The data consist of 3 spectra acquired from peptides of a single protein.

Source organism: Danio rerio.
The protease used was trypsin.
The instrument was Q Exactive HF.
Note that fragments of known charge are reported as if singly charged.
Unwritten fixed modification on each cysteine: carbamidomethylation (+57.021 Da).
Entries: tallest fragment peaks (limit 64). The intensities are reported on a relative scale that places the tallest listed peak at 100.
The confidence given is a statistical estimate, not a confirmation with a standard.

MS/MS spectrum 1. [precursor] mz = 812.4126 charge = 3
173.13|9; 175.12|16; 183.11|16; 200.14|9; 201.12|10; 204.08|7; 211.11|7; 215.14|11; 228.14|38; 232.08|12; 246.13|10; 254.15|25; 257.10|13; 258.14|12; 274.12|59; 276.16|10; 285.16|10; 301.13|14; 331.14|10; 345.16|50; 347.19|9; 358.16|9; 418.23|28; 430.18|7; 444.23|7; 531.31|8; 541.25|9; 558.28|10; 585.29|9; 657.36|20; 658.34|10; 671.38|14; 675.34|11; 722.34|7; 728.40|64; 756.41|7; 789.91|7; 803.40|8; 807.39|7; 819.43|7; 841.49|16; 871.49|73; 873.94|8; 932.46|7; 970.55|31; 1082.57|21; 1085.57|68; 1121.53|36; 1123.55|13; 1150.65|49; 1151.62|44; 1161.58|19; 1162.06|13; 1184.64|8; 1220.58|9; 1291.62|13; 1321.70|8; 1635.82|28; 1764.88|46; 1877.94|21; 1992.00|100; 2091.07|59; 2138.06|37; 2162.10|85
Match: ICAVNIEGAGEHVDVPGSVIAAEK, firm
Annotated peaks: {"276.16": "y2 +EK", "347.19": "y3 +A", "418.23": "y4 +A", "531.31": "y5 +I", "871.49": "y9", "970.55": "y10 +V", "1085.57": "y11 +D", "1184.64": "y12 +V", "1321.70": "y13 +H", "789.91": "y16^2 +AGE", "1635.82": "y17 +G", "1764.88": "y18 +E", "1877.94": "y19 +I", "1992.00": "y20 +N", "2091.07": "y21 +V", "2162.10": "y22 +A", "1161.58": "y23^2 +C", "274.12": "b2 +IC", "345.16": "b3 +A", "444.23": "b4 +V", "558.28": "b5 +N", "258.14": "y2-18", "873.94": "y18-18^2", "541.25": "b5-17", "246.13": "a2", "200.14": "int. NI-28", "228.14": "int. NI", "232.08": "int. CA", "254.15": "int. VPG", "285.16": "int. AVN", "331.14": "int. CAV"}

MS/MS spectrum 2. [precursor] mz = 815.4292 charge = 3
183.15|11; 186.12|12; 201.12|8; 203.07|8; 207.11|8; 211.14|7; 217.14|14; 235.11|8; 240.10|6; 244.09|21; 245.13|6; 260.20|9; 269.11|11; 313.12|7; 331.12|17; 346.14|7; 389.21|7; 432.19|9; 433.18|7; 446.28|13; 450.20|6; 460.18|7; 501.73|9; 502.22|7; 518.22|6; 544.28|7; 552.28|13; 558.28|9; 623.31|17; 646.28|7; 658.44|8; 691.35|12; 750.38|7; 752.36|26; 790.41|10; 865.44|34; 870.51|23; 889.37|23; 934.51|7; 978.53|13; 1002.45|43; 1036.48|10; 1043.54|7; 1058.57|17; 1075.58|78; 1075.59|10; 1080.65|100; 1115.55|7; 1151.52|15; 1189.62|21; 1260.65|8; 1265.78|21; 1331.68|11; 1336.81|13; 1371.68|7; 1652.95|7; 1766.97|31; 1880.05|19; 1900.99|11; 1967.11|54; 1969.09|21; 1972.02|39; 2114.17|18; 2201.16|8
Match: AGDSFSIDSDIAGKPLPDIVWLK, firm
Annotated peaks: {"260.20": "y2 +LK", "446.28": "y3 +W", "658.44": "y5 +IV", "870.51": "y7 +PD", "1080.65": "y9 +PL", "1265.78": "y11 +GK", "1336.81": "y12 +A", "1766.97": "y16", "1880.05": "y17 +I", "1967.11": "y18 +S", "2114.17": "y19 +F", "2201.16": "y20 +S", "244.09": "b3 +AGD", "331.12": "b4 +S", "313.12": "b4-18", "460.18": "b5-18"}

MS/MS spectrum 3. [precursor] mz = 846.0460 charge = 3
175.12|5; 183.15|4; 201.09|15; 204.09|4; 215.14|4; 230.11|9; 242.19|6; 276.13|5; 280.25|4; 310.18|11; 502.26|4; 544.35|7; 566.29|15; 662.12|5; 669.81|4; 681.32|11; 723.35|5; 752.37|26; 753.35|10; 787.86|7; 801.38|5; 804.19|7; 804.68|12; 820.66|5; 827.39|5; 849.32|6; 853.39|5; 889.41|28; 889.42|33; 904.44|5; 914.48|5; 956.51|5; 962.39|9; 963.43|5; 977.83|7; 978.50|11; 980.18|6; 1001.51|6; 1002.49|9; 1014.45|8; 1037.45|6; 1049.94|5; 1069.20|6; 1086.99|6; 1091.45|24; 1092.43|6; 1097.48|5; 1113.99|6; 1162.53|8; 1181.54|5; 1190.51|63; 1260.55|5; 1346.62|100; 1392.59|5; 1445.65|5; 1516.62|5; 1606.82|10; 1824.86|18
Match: AEYTSCHLEVPSCLHADAGQYK, firm
Annotated peaks: {"310.18": "y2 +YK", "566.29": "y5 +AGQ", "681.32": "y6 +D", "752.37": "y7 +A", "889.41": "y8 +H", "1002.49": "y9 +L", "1162.53": "y10 +C", "1346.62": "y12 +PS", "723.35": "y13^2 +V", "787.86": "y14^2 +E", "1824.86": "y16 +HL", "1086.99": "y19^2 +TSC", "201.09": "b2 +AE", "849.32": "b7", "962.39": "b8 +L", "1091.45": "b9 +E", "1190.51": "b10 +V", "1049.94": "b19^2", "1113.99": "b20^2 +Q", "904.44": "y16-17^2", "1516.62": "b13-18"}

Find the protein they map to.
Titin isoform X1 (ttn.2, A0AC58GHF7).